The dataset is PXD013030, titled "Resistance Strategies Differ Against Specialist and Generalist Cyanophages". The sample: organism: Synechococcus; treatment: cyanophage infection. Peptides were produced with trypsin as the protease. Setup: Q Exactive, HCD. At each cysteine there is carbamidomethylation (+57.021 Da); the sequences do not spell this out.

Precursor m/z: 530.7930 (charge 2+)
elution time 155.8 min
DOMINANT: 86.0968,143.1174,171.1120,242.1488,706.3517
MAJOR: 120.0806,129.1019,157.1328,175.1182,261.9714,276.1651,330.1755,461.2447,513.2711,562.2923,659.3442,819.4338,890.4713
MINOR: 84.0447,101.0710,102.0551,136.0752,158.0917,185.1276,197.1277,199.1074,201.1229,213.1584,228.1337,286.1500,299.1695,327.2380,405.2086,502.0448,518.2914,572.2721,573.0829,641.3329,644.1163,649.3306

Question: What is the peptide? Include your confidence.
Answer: GIALGMIETR (0.99)

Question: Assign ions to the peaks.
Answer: 175.1182 is y1; 276.1651 is y2; 405.2086 is y3; 518.2914 is y4; 649.3306 is y5; 706.3517 is y6; 819.4338 is y7; 890.4713 is y8; 171.1120 is b2; 242.1488 is b3; 158.0917 is y1-NH3; 143.1174 is a2; 157.1328 is internal IA-CO; 185.1276 is internal IA; 84.0447 is immonium E-H2O; 86.0968 is immonium L/I; 102.0551 is immonium E

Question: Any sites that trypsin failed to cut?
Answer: No, none.

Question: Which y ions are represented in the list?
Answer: y1, y2, y3, y4, y5, y6, y7 and y8.

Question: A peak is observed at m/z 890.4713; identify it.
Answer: The peak at m/z 890.4713 belongs to y8, i.e. the last 8 residues (ALGMIETR), charge 1+.

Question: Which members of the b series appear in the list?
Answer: b2 and b3.